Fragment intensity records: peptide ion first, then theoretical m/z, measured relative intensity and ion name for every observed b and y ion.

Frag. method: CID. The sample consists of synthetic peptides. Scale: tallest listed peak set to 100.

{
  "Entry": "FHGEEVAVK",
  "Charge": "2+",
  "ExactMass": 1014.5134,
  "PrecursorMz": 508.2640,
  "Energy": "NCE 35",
  "peak_list": [[147.113, 1, "y1"], [236.103, 1, "b4++"], [246.181, 2, "y2"], [273.168, 1, "y5++"], [285.135, 51, "b2"], [317.218, 2, "y3"], [342.156, 2, "b3"], [350.158, 1, "b6++"], [366.200, 1, "y7++"], [385.677, 1, "b7++"], [416.287, 5, "y4"], [434.730, 50, "y8++"], [435.211, 50, "b8++"], [471.199, 1, "b4"], [545.329, 3, "y5"], [600.241, 3, "b5"], [674.372, 4, "y6"], [699.310, 2, "b6"], [731.393, 100, "y7"], [770.347, 6, "b7"], [868.452, 1, "y8"], [869.415, 10, "b8"]]
}

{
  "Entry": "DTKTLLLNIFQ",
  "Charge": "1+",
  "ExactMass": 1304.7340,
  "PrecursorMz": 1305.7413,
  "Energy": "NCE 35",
  "peak_list": [[407.229, 1, "y3"], [446.225, 1, "b4"], [521.272, 1, "y4"], [559.309, 5, "b5"], [634.356, 2, "y5"], [672.393, 15, "b6"], [747.440, 4, "y6"], [785.477, 40, "b7"], [860.524, 4, "y7"], [899.520, 20, "b8"], [961.572, 4, "y8"], [1012.604, 100, "b9"], [1089.667, 7, "y9"], [1159.672, 84, "b10"], [1190.714, 51, "y10"]]
}

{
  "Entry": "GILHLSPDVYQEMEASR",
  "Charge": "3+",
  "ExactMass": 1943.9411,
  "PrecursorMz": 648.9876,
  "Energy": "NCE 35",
  "peak_list": [[211.132, 1, "b4++"], [231.619, 1, "y4++"], [262.151, 14, "y2"], [284.197, 1, "b3"], [297.139, 2, "y5++"], [311.190, 1, "b6++"], [333.188, 22, "y3"], [359.716, 1, "b7++"], [361.661, 2, "y6++"], [417.229, 8, "b8++"], [421.256, 4, "b4"], [425.690, 16, "y7++"], [462.231, 42, "y4"], [466.764, 15, "b9++"], [507.221, 32, "y8++"], [534.340, 11, "b5"], [548.295, 27, "b10++"], [593.271, 57, "y5"], [612.325, 79, "b11++"], [614.269, 6, "y10++"], [621.372, 15, "b6"], [662.796, 13, "y11++"], [676.846, 100, "b12++"], [706.312, 4, "y12++"], [718.425, 1, "b7"], [722.314, 67, "y6"], [742.366, 47, "b13++"], [762.854, 2, "y13++"], [806.887, 45, "b14++"], [831.383, 1, "y14++"], [833.452, 18, "b8"], [842.406, 52, "b15++"], [850.372, 34, "y7"], [885.922, 26, "b16++"], [932.520, 51, "b9"], [944.467, 1, "y16++"], [1013.436, 9, "y8"], [1095.583, 15, "b10"], [1223.642, 3, "b11"], [1227.531, 1, "y10"], [1352.684, 1, "b12"]]
}

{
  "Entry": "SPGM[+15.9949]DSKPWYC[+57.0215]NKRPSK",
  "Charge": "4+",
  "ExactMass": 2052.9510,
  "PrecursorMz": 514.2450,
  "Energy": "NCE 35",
  "peak_list": [[147.113, 1, "y1"], [163.104, 1, "y4+++"], [166.102, 1, "y3++"], [185.092, 7, "b2"], [205.803, 1, "y5+++"], [234.145, 1, "y2"], [242.114, 2, "b3"], [244.153, 1, "y4++"], [297.161, 1, "y7+++"], [308.200, 1, "y5++"], [331.198, 2, "y3"], [351.515, 2, "y8+++"], [360.155, 1, "b7++"], [365.222, 1, "y6++"], [389.149, 2, "b4"], [408.681, 1, "b8++"], [445.892, 37, "y10+++"], [487.299, 5, "y4"], [488.591, 38, "y11+++"], [504.176, 33, "b5"], [517.601, 5, "y12+++"], [526.769, 4, "y8++"], [555.944, 17, "y13+++"], [575.261, 4, "b14+++"], [583.253, 3, "b10++"], [591.208, 5, "b6"], [604.956, 32, "y14+++"], [607.612, 2, "b15+++"], [615.394, 3, "y5"], [619.809, 9, "y9++"], [636.622, 9, "b16+++"], [656.314, 25, "y16+++"], [663.268, 2, "b11++"], [668.335, 100, "y10++"], [719.303, 4, "b7"], [720.290, 3, "b12++"], [729.437, 1, "y6"], [732.382, 3, "y11++"], [775.898, 1, "y12++"], [784.337, 1, "b13++"], [816.356, 1, "b8"], [833.412, 4, "y13++"], [862.388, 1, "b14++"], [889.467, 1, "y7"], [935.440, 1, "y15++"], [1002.435, 1, "b9"], [1052.531, 1, "y8"], [1238.610, 1, "y9"], [1335.663, 1, "y10"]]
}

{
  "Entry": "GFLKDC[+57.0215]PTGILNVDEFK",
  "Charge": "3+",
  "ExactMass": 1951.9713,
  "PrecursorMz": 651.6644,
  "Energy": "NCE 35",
  "peak_list": [[205.097, 3, "b2"], [212.116, 1, "y3++"], [269.629, 1, "y4++"], [294.181, 10, "y2"], [318.181, 4, "b3"], [319.163, 1, "y5++"], [361.171, 1, "b6++"], [376.185, 1, "y6++"], [409.697, 1, "b7++"], [423.224, 9, "y3"], [432.727, 15, "y7++"], [446.276, 6, "b4"], [460.221, 16, "b8++"], [489.269, 18, "y8++"], [517.779, 9, "y9++"], [538.251, 32, "y4"], [545.273, 98, "b10++"], [561.303, 5, "b5"], [568.303, 1, "y10++"], [601.816, 83, "b11++"], [616.830, 8, "y11++"], [637.319, 28, "y5"], [658.837, 3, "b12++"], [696.845, 2, "y12++"], [708.371, 32, "b13++"], [721.334, 10, "b6"], [751.362, 98, "y6"], [754.359, 4, "y13++"], [765.885, 17, "b14++"], [818.387, 8, "b7"], [818.406, 8, "y14++"], [830.406, 18, "b15++"], [864.446, 100, "y7"], [874.948, 21, "y15++"], [903.940, 14, "b16++"], [919.434, 9, "b8"], [948.482, 1, "y16++"], [976.456, 17, "b9"], [977.530, 17, "y8"], [1034.552, 16, "y9"], [1089.540, 14, "b10"], [1135.599, 1, "y10"], [1202.624, 1, "b11"], [1232.652, 1, "y11"], [1316.667, 1, "b12"], [1392.683, 1, "y12"], [1415.735, 1, "b13"]]
}

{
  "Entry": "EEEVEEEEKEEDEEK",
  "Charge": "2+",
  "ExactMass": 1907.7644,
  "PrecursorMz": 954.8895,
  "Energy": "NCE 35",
  "peak_list": [[276.155, 7, "y2"], [388.135, 23, "b3"], [405.198, 35, "y3"], [487.203, 8, "b4"], [518.227, 1, "y8++"], [520.225, 32, "y4"], [582.749, 3, "y9++"], [616.246, 12, "b5"], [647.270, 12, "y10++"], [649.268, 36, "y5"], [695.281, 1, "b11++"], [711.791, 22, "y11++"], [745.289, 11, "b6"], [752.794, 4, "b12++"], [761.326, 89, "y12++"], [778.310, 69, "y6"], [817.315, 36, "b13++"], [825.847, 90, "y13++"], [874.331, 20, "b7"], [881.837, 15, "b14++"], [890.368, 47, "y14++"], [906.405, 100, "y7"], [1003.374, 28, "b8"], [1035.448, 77, "y8"], [1131.469, 11, "b9"], [1164.490, 82, "y9"], [1260.511, 26, "b10"], [1293.533, 97, "y10"], [1389.554, 37, "b11"], [1422.575, 97, "y11"], [1504.581, 84, "b12"], [1521.644, 20, "y12"], [1633.624, 33, "b13"], [1650.686, 8, "y13"], [1762.666, 27, "b14"], [1779.729, 1, "y14"]]
}

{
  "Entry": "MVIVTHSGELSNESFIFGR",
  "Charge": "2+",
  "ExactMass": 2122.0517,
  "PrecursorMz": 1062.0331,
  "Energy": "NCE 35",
  "peak_list": [[344.200, 9, "b3"], [379.209, 18, "y3"], [443.269, 9, "b4"], [492.293, 20, "y4"], [528.759, 2, "y9++"], [534.281, 1, "b10++"], [544.316, 10, "b5"], [585.301, 2, "y10++"], [634.819, 1, "b12++"], [639.361, 14, "y5"], [678.333, 3, "y12++"], [681.375, 21, "b6"], [699.340, 2, "b13++"], [726.393, 47, "y6"], [768.407, 50, "b7"], [816.390, 4, "b15++"], [825.429, 7, "b8"], [855.436, 31, "y7"], [872.932, 2, "b16++"], [946.467, 2, "b17++"], [954.471, 54, "b9"], [969.479, 35, "y8"], [996.513, 12, "y18++"], [1056.511, 35, "y9"], [1067.555, 7, "b10"], [1154.587, 10, "b11"], [1169.595, 89, "y10"], [1268.630, 4, "b12"], [1298.638, 17, "y11"], [1355.659, 88, "y12"], [1397.673, 17, "b13"], [1442.691, 100, "y13"], [1484.705, 6, "b14"], [1579.750, 50, "y14"], [1631.773, 5, "b15"], [1680.798, 34, "y15"], [1744.857, 17, "b16"], [1779.866, 8, "y16"], [1891.926, 5, "b17"], [1892.950, 16, "y17"], [1948.947, 1, "b18"]]
}

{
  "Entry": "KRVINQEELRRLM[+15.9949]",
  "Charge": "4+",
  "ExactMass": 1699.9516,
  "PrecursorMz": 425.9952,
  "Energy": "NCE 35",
  "peak_list": [[128.762, 1, "b3+++"], [143.105, 1, "b2++"], [166.053, 1, "y1"], [192.640, 1, "b3++"], [197.785, 1, "y4+++"], [218.123, 1, "y3++"], [235.479, 1, "y5+++"], [249.182, 1, "b4++"], [279.137, 2, "y2"], [285.203, 1, "b2"], [290.171, 1, "b7+++"], [296.173, 1, "y4++"], [306.203, 5, "b5++"], [333.186, 1, "b8+++"], [352.715, 100, "y5++"], [364.194, 2, "y8+++"], [370.232, 1, "b6++"], [370.880, 1, "b9+++"], [384.272, 1, "b3"], [422.914, 1, "b10+++"], [434.754, 1, "b7++"], [435.238, 1, "y3"], [439.903, 1, "y10+++"], [472.926, 4, "y11+++"], [474.948, 2, "b11+++"], [481.758, 35, "y7++"], [497.356, 3, "b4"], [499.275, 28, "b8++"], [512.642, 4, "b12+++"], [524.959, 16, "y12+++"], [545.787, 31, "y8++"], [555.817, 1, "b9++"], [591.340, 1, "y4"], [602.809, 14, "y9++"], [611.399, 1, "b5"], [659.351, 1, "y10++"], [704.424, 1, "y5"], [708.885, 1, "y11++"], [739.457, 1, "b6"], [768.460, 1, "b12++"], [786.936, 1, "y12++"], [833.466, 1, "y6"], [868.500, 1, "b7"]]
}

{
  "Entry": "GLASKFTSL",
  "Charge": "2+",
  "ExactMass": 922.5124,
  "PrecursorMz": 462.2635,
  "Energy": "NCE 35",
  "peak_list": [[132.102, 1, "y1"], [171.113, 29, "b2"], [219.134, 12, "y2"], [229.142, 1, "b5++"], [242.150, 14, "b3"], [320.182, 2, "y3"], [329.182, 10, "b4"], [341.692, 1, "y6++"], [353.200, 1, "b7++"], [377.211, 15, "y7++"], [396.716, 4, "b8++"], [433.753, 2, "y8++"], [457.277, 1, "b5"], [467.250, 1, "y4"], [595.345, 10, "y5"], [604.345, 3, "b6"], [682.377, 40, "y6"], [705.393, 18, "b7"], [753.414, 100, "y7"], [792.425, 17, "b8"], [866.498, 1, "y8"]]
}

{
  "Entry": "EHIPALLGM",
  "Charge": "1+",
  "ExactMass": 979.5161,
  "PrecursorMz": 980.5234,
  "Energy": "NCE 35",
  "peak_list": [[320.164, 1, "y3"], [380.193, 8, "b3"], [433.248, 2, "y4"], [477.246, 1, "b4"], [504.285, 1, "y5"], [548.283, 6, "b5"], [601.338, 100, "y6"], [661.367, 29, "b6"], [714.422, 19, "y7"], [774.451, 59, "b7"], [831.472, 17, "b8"], [851.481, 2, "y8"]]
}